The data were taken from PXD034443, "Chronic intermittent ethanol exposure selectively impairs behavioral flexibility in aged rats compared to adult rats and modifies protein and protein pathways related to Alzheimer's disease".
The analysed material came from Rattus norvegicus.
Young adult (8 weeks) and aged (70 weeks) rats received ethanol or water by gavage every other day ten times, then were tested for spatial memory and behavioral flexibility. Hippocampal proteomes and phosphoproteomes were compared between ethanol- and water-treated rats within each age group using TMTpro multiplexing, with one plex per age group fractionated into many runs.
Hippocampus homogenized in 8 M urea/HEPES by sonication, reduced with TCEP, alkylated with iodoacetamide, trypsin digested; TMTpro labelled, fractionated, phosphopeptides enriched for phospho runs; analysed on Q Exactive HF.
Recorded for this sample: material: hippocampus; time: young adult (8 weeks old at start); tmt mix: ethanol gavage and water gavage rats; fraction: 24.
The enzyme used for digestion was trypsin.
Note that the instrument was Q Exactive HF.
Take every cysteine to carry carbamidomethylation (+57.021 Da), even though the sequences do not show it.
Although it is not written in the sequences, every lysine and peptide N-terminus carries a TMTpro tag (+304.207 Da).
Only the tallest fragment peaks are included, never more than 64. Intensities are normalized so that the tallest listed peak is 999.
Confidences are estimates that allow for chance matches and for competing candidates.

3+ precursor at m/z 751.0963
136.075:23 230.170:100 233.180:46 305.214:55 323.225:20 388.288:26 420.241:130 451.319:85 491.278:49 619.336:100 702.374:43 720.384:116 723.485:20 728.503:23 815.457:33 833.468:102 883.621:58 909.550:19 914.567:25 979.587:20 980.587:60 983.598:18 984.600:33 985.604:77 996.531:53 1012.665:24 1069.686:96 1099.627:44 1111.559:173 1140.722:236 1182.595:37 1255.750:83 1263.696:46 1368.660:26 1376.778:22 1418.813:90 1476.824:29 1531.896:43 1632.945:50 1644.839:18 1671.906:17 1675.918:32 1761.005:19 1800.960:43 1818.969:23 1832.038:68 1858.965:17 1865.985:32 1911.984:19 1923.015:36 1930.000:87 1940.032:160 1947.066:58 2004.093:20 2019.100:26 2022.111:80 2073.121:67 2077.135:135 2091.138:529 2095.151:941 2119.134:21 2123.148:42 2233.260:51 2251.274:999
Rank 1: DAQTLYDAGEKK (confidence 99%)
Chemical formula: C81[13C]21H166N18[15N]6O31; Precursor mass error: -0.3 ppm; Intensity explained: 48%; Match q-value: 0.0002; Protein's organism: Rattus norvegicus; Order not shown by the fragments: none
Identified fragments: y1 451.32, y2 883.62, y3 1012.67, y4 1069.69, y5 1140.72, y6 1255.75, y7 1418.81, y8 1531.90, y9 1632.95, y10 1761.01, y11 1832.04, b1 420.24, b2 491.28, b3 619.34, b4 720.38, b5 833.47, b6 996.53, b7 1111.56, b8 1182.60, b10 1368.66, b11 1800.96, b4-H2O 702.37, b5-H2O 815.46, precursor 2251.27, immonium Y 136.08, tag ion 305.21